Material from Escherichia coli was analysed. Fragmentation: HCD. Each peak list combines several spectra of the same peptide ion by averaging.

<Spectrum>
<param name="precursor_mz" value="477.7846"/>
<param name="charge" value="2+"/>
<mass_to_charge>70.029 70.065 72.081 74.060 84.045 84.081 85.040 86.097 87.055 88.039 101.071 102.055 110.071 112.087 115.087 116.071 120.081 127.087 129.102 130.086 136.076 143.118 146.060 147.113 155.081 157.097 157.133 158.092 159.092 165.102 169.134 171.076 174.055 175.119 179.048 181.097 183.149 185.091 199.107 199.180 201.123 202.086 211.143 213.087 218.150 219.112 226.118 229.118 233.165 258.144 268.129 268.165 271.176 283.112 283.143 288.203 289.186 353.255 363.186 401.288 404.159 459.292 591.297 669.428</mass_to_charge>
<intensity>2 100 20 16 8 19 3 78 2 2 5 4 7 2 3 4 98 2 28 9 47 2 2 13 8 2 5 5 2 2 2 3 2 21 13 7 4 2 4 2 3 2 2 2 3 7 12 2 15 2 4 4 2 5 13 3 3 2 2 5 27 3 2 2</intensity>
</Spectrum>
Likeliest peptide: PTSPLGLAAK (secure, 99%)
Molecular formula: C43H75N11O13; Theoretical neutral mass: 953.5546 Da; Bond coverage: 6 of 9; Organism: Escherichia coli; Order not fixed by the main ion series: P1-T2, P4-L5, G6-L7
Ion assignments:
Imm-P: 70.065
Imm-L/I: 86.097
y1-H2O: 129.102
Imm-K-NH3: 84.081
Imm-T: 74.060
y1: 147.113
y1-NH3: 130.086
b2-H2O: 181.097
b2: 199.107
internal PLG: 268.165
b3-H2O: 268.129
y2-NH3: 201.123
y3: 289.186
y5: 459.292
y2: 218.150
y7: 669.428
a3: 258.144
y3-H2O: 271.176